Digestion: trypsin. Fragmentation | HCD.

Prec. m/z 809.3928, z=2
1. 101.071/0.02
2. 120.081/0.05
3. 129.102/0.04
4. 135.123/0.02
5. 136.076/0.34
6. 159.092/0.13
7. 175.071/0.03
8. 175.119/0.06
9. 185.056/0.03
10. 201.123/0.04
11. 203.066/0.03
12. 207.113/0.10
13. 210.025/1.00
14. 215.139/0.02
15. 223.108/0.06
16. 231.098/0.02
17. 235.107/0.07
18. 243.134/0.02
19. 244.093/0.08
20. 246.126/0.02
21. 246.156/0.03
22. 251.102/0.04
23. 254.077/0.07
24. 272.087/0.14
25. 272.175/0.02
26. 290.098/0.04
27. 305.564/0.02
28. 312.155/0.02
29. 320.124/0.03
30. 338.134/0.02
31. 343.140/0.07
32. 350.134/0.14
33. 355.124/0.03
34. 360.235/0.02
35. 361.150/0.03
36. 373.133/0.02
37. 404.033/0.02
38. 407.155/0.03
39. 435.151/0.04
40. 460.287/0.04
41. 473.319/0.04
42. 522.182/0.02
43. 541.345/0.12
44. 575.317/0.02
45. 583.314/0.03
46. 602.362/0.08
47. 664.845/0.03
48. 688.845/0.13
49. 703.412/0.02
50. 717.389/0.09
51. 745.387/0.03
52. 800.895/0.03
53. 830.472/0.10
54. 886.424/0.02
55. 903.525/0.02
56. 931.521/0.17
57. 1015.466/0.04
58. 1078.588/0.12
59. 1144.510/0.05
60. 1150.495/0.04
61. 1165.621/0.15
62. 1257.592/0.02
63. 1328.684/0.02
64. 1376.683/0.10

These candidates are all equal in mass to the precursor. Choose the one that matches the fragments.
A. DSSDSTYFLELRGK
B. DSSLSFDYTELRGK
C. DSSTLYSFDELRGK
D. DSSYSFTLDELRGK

Option: D; peptide: DSSYSFTLDELRGK. Looking at matched b and y ions, we get 7 for A, 8 for B, 8 for C and 13 for D.

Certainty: confident, 99%
Ion assignments: F immonium at 120.081, y1-H2O at 129.102, Y immonium at 136.076, a2 at 175.071, b2-H2O at 185.056, b2 at 203.066, b3-H2O at 272.087, b3 at 290.098, internal SSY-H2O at 320.124, internal SSY at 338.134, y3 at 360.235, b4-H2O at 435.151, y4 at 473.319, b5-H2O at 522.182, y10^2 at 583.314, y5 at 602.362, y11^2 at 664.845, y6 at 717.389, y7 at 830.472, y8 at 931.521, y9 at 1078.588, y10 at 1165.621, y11 at 1328.684
Looks chimeric with: YADLTEDQLPSC[+57.0215]ESLKDTIAR, 3+, precursor 809.06. Ions: y1 at 175.119, b2 at 235.107, y2 at 246.156, b3 at 350.134, y4 at 460.287, y5 at 575.317, y6 at 703.412, y8 at 903.525, y12 at 1376.683